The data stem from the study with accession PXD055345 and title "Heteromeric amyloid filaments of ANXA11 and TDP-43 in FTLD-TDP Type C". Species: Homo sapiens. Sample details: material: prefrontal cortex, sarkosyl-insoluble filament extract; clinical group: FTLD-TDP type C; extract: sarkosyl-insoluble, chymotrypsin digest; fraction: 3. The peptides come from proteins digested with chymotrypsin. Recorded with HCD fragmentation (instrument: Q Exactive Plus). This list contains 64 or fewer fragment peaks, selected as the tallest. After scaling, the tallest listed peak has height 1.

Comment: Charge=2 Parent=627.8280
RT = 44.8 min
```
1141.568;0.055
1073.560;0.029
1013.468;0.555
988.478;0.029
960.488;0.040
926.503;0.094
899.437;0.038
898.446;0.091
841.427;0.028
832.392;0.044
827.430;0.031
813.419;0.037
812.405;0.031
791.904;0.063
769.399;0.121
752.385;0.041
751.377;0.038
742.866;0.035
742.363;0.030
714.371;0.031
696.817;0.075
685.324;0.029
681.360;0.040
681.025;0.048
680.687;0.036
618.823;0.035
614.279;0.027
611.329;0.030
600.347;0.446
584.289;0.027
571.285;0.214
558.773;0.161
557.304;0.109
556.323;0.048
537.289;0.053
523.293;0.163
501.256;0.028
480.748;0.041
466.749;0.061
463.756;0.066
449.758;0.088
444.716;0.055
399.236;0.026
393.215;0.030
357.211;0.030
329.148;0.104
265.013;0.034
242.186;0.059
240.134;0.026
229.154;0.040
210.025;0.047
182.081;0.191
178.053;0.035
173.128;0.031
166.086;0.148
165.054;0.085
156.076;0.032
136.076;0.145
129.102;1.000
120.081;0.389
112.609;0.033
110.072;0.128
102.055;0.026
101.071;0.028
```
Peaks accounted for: 1013.468 y8; 120.081 imm(F); 571.285 y9++; 182.081 y1; 136.076 imm(Y); 769.399 y6; 329.148 y2; 926.503 b8; 898.446 y7; 463.756 b8++; 242.186 b2; 1141.568 y9; 537.289 b9++; 618.823 precursor-H2O++; 827.430 b7; 357.211 b3; 102.055 imm(E)
Possible sequences: {"IKDEARNVFY": 0.99}
PTMs: none; Molecular formula: C57H87N15O17; Mass error: +0.8 ppm; Backbone bonds with an ion: 7 of 9; Protein match: SRC kinase signaling inhibitor 1 (SRCIN1, Q9C0H9); Taxon: Homo sapiens; Order not shown by the fragments: A5-N7